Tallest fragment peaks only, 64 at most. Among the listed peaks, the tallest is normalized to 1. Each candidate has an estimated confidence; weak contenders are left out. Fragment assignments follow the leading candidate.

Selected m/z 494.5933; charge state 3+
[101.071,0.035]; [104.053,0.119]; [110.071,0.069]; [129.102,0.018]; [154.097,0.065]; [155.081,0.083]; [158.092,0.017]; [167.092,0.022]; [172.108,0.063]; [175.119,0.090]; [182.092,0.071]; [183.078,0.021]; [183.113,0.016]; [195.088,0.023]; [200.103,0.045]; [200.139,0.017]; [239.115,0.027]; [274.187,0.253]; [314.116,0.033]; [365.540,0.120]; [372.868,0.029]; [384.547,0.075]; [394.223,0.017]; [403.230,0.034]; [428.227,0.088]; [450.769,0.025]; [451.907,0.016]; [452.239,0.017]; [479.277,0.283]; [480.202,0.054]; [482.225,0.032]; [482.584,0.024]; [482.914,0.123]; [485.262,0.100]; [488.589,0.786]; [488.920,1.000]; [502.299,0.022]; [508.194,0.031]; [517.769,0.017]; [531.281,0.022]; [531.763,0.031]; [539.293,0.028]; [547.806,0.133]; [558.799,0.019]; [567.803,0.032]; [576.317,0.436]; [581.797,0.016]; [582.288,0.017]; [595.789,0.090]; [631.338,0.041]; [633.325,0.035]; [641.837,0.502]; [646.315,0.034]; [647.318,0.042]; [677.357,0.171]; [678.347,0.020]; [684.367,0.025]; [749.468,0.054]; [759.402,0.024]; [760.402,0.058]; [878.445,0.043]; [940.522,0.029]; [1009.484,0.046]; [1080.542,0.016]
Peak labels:
- 175.119: y1 +R
- 274.187: y2 +V
- 403.230: y3 +E
- 502.299: y4 +V
- 631.338: y5 +E
- 394.223: y6 2+ +R
- 450.769: y7 2+ +L
- 479.277: y8 2+ +G
- 547.806: y9 2+ +H
- 576.317: y10 2+ +G
- 384.547: y10 3+
- 641.837: y11 2+ +M
- 428.227: y11 3+
- 677.357: y12 2+ +A
- 451.907: y12 3+
- 200.103: b2 +QA
- 158.092: y1-NH3
- 940.522: y8-NH3
- 539.293: y9-NH3 2+
- 567.803: y10-NH3 2+
- 633.325: y11-NH3 2+
- 182.092: b2-H2O
- 183.078: b2-NH3
- 314.116: b3-NH3
- 508.194: b5-NH3
- 482.225: b9-NH3 2+
- 531.763: b10-NH3 2+
- 595.789: b11-H2O 2+
- 101.071: a1
- 172.108: a2
- 488.589: parent-H2O 3+
- 488.920: parent-NH3 3+
- 167.092: internal GH-CO
- 195.088: internal GH
- 104.053: M immonium
- 110.071: H immonium
- 452.239: y12 3+ M+1
Top candidate: QAMGHGLREVEVR
Probability correct: 0.99
Formula: C61H104N22O19S | Share of listed intensity explained: 81% | Bond coverage: 12 of 12 | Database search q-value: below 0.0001 | Stretches of unproven order: none

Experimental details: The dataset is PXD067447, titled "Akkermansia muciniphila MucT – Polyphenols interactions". Sample: Akkermansia muciniphila ATCC BAA-835. Sample conditions: strain: MucT (ATCC BAA-835); material: cells; medium: basal medium; treatment: vehicle control; time: 21 h. The proteins underwent trypsin digestion. Acquisition details: instrument Orbitrap Exploris 480, fragmentation HCD.